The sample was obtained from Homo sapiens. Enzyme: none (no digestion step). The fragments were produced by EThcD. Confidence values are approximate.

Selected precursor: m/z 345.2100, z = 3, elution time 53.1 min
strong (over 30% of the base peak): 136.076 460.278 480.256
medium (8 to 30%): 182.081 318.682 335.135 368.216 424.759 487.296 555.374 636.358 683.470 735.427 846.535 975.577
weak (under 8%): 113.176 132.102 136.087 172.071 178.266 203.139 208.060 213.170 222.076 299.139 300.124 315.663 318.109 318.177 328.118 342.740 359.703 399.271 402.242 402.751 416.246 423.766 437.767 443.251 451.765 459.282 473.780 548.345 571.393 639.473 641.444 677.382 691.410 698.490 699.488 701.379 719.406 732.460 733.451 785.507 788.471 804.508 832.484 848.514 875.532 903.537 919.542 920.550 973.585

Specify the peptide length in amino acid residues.
The peptide is 9 residues long.

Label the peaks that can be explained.
132.102 = y1, 136.076 = immonium Y, 172.071 = b2, 203.139 = y2, 318.109 = b3-NH3, 318.682 = c5++, 335.135 = b3, 359.703 = b6++, 368.216 = c6++, 399.271 = z4, 416.246 = b7++, 423.766 = z7++, 424.759 = c7++, 443.251 = b8-NH3++, 451.765 = b8++, 460.278 = c8++, 480.256 = c4, 555.374 = z5, 571.393 = y5, 636.358 = c5, 683.470 = z6, 699.488 = y6, 701.379 = b6-NH3, 735.427 = c6, 846.535 = z7, 848.514 = c7, 919.542 = c8, 920.550 = c8 iso1

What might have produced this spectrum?
NGYKRVLAL
P(correct): 99%